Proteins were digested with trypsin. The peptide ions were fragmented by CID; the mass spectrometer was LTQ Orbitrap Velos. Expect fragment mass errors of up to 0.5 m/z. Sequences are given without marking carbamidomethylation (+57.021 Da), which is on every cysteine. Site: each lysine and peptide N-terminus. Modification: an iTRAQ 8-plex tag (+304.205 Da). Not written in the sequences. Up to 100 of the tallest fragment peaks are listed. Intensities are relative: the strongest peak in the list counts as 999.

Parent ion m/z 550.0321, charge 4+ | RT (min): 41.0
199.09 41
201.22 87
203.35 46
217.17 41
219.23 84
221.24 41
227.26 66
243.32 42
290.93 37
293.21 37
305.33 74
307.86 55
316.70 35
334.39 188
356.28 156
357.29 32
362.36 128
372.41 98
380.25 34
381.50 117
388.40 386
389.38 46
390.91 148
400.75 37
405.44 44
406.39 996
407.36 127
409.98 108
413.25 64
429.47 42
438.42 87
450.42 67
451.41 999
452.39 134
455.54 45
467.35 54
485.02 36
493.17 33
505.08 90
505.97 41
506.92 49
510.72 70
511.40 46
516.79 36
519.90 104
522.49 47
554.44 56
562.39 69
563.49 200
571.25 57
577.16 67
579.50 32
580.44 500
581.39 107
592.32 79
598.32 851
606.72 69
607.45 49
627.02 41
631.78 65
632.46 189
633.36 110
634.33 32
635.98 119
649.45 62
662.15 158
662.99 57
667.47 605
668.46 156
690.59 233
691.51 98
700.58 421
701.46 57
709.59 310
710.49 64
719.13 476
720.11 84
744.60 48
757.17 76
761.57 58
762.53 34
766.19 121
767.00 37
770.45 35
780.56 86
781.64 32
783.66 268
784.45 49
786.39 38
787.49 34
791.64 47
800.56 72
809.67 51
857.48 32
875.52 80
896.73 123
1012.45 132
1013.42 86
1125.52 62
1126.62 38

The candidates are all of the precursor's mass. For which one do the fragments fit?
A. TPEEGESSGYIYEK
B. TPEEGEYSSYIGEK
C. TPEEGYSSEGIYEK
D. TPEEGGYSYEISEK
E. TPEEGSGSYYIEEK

D
Matched b and y ion counts: 12 for A, 10 for B, 11 for C, 18 for D and 12 for E.

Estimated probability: 99%
Peak annotations:
m/z 451.41: y1 +K
m/z 580.44: y2 +E
m/z 667.47: y3 +S
m/z 334.39: y3²⁺
m/z 780.56: y4 +I
m/z 390.91: y4²⁺
m/z 662.15: y8²⁺
m/z 690.59: y9²⁺ +G
m/z 719.13: y10²⁺ +G
m/z 783.66: y11²⁺ +E
m/z 896.73: y13²⁺ +PE
m/z 406.39: b1 +T
m/z 632.46: b3 +PE
m/z 761.57: b4 +E
m/z 409.98: b5²⁺ +G
m/z 875.52: b6 +G
m/z 438.42: b6²⁺
m/z 519.90: b7²⁺ +Y
m/z 1125.52: b8 +S
m/z 709.59: b10²⁺ +YE
m/z 766.19: b11²⁺ +I
m/z 562.39: y2-H2O
m/z 649.45: y3-H2O
m/z 857.48: b6-H2O
m/z 635.98: b9-H2O²⁺
m/z 700.58: b10-H2O²⁺
m/z 563.49: b8²⁺ or y2-NH3
m/z 407.36: b1 M+1
m/z 452.39: y1 M+1
m/z 581.39: y2 M+1
m/z 668.46: y3 M+1
m/z 781.64: y4 M+1
m/z 1126.62: b8 M+1